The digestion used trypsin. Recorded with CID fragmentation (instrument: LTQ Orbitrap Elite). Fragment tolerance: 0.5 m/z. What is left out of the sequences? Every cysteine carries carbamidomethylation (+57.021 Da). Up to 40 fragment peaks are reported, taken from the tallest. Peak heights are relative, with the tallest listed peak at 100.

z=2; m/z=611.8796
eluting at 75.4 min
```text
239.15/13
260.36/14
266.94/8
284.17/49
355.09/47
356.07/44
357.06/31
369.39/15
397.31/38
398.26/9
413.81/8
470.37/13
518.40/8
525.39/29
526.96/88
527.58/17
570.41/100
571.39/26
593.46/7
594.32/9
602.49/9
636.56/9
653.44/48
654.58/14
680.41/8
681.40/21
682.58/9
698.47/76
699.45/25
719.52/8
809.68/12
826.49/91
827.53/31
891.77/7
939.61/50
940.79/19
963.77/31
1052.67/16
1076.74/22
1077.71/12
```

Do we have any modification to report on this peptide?
Negative.

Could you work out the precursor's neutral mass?
Evaluating 2 × (m/z − 1.00728) gives 1221.745 Da.

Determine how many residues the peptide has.
Residue count: 11.

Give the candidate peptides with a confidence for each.
AVLLQQPNVLK
Assignment confidence: 99%

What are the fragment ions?
260.36 y2
570.41 y5
698.47 y6
826.49 y7
413.81 y7++
939.61 y8
470.37 y8++
1052.67 y9
526.96 y9++
284.17 b3
397.31 b4
525.39 b5
653.44 b6
1076.74 b10
680.41 y6-H2O
681.40 y6-NH3
369.39 a4
398.26 b4 isotope
571.39 y5 isotope
654.58 b6 isotope
682.58 y6-NH3 isotope
699.45 y6 isotope
827.53 y7 isotope
940.79 y8 isotope
1077.71 b10 isotope

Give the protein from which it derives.
Phosphoenolpyruvate carboxykinase (ATP) (pckA, A0A7V9Z4I8), residues 11 to 21.

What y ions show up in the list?
y2, y5, y6, y7, y8 and y9.

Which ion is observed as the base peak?
m/z 570.41 is y5: the last 5 residues (PNVLK), charge 1+.

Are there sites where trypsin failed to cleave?
The peptide contains none.